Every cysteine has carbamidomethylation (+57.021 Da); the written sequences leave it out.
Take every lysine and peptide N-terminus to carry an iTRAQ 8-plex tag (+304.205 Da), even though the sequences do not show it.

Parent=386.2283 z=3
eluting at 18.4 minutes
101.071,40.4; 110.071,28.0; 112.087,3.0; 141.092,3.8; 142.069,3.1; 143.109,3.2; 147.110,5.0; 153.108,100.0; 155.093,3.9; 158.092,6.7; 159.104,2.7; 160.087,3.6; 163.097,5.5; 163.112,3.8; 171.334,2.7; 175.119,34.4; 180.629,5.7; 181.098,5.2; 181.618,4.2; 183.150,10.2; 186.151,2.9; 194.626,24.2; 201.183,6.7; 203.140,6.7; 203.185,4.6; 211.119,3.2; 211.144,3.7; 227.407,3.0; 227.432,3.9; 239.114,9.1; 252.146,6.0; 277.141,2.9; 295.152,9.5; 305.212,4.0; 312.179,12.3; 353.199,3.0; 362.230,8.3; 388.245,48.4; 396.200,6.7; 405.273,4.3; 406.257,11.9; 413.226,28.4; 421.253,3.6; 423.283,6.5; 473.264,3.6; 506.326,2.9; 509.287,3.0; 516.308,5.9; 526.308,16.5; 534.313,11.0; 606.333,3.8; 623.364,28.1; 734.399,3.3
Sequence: TQPLTHR
ID confidence: 0.99
Chemical formula: C43[13C]7H85N16[15N]O14 | Calculated monoisotopic mass: 1155.6667 Da | Precursor error: -3.1 ppm | Share of listed intensity explained: 45% | Cleavages seen: 6 of 6 | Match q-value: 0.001 | Measured neutral mass: 1155.663 Da
Fragment annotation:
Imm-Q 101.071
Imm-H 110.071
Imm-R-NH3 112.087
y1-NH3 158.092
y1 175.119
y2-NH3 295.152
tag ion 305.212
y2 312.179
y3-NH3 396.200
b1 406.257
y3 413.226
a2 506.326
y4-NH3 509.287
b2-H2O 516.308
y4 526.308
b2 534.313
y5-NH3 606.333
y5 623.364
y6-NH3 734.399

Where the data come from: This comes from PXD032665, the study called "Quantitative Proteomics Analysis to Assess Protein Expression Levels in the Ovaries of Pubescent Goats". organism=Capra hircus. Experimental condition: strain: Anhui white goat; material: ovary; itraq mix: prepubertal and pubertal ovaries. The enzyme used for digestion was trypsin. Instrument used: Q Exactive HF.